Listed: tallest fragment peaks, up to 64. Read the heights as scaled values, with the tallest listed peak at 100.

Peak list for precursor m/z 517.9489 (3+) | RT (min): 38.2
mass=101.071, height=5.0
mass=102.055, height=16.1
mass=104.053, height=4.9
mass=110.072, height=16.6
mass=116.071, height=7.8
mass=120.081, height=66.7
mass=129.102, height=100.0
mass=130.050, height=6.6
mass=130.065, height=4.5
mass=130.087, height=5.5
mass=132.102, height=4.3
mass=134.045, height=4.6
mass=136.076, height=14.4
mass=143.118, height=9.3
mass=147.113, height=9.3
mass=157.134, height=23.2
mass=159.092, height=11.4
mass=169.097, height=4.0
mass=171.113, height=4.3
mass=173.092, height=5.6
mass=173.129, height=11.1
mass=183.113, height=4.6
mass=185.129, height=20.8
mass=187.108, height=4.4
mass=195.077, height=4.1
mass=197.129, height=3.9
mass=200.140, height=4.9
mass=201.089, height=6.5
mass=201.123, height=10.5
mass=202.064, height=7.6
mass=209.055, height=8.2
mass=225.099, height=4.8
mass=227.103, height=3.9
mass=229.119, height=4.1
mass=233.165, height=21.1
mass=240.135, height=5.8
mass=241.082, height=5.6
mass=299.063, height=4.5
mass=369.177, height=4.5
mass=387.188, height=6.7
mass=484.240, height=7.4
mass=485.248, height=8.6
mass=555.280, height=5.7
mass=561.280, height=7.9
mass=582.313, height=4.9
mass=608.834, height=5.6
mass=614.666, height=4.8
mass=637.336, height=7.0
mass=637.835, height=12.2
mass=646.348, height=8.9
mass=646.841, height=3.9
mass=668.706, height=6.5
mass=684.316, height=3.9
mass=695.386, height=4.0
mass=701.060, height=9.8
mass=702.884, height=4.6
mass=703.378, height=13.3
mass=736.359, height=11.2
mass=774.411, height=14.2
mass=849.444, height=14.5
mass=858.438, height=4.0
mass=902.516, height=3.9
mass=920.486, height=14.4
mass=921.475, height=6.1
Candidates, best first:
* FLQNFKAGARALTD, probability 99%
Mods: none; Theoretical neutral mass: 1550.8205 Da; Precursor error: +2.8 ppm; Backbone bonds with an ion: 6 of 13; Protein match: Parvalbumin (D2KQG1); Position in protein: 67-80; Observed mass: 1550.825 Da; Order not fixed by the main ion series: L2-Q3, N4-K6, A9-T13
Fragment annotation: 101.071 (imm(Q)); 120.081 (imm(F)); 134.045 (y1); 233.165 (a2); 485.248 (b4-H2O); 582.313 (y11 2+); 637.336 (y12-H2O 2+); 637.835 (y12-NH3 2+); 646.348 (y6); 702.884 (y13 2+); 703.378 (y7); 774.411 (y8)

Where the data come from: The analysed material came from Siniperca chuatsi. Sample details: material: fermented fish (Chouguiyu); treatment: spontaneous fermentation; time: 8 days fermentation; extract: peptide extract (0.01 M HCl, ethanol deproteinised). Digestion protocol: none (no protease). Measured on Q Exactive HF (HCD).